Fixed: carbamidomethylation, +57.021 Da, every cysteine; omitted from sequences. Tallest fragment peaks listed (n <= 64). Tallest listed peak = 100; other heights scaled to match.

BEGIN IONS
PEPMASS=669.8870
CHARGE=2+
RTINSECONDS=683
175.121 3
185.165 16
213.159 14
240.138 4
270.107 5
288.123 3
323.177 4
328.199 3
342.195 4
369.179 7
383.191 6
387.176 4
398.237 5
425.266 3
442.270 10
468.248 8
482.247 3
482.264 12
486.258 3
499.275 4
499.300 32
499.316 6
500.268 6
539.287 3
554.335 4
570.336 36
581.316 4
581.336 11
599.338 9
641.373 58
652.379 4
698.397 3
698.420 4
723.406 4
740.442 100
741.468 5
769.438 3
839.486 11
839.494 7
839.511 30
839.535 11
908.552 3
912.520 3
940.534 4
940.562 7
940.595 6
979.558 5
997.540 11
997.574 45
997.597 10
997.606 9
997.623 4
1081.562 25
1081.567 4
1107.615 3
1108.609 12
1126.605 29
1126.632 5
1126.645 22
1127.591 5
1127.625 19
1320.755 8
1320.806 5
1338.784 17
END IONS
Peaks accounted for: 175.121 (y1), 442.270 (y4), 499.300 (y5), 570.336 (y6), 641.373 (y7), 740.442 (y8), 839.511 (y9), 940.562 (y10), 997.574 (y11), 1126.632 (y12), 213.159 (b2), 500.268 (b5), 599.338 (b6), 698.397 (b7), 769.438 (b8), 328.199 (y3-NH3), 723.406 (y8-NH3), 979.558 (y11-H2O), 1108.609 (y12-H2O), 482.264 (b5-H2O), 581.336 (b6-H2O), 185.165 (a2)
Assignment: VLEGTVVAAGPGLR
Reliability: 90%
Modified residues: none
Elemental formula: C59H103N17O18
Calculated mass: 1337.7667 Da
Intensity explained: 58%
Measured neutral mass: 1337.759 Da
Residues whose order the peaks leave open: V1-L2, P11-L13

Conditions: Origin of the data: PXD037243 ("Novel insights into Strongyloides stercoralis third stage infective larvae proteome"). The specimen is from Strongyloides stercoralis. 10,000 iL3 lysed in RapiGest/TEAB with sonication; reduced (TCEP), alkylated (iodoacetamide), trypsin-digested, C18 cleanup. Micro-LC (Halo C18) and nano-LC (PepMap C18) with TripleTOF 5600+ DDA; searched with ProteinPilot/Mascot against S. stercoralis UniProt. The sample: material: infective third-stage larvae (iL3); time: 3 days agar plate culture; extract: RapiGest SF in TEAB lysate, tryptic digest. Protease used: trypsin. Which instrument? TripleTOF 5600.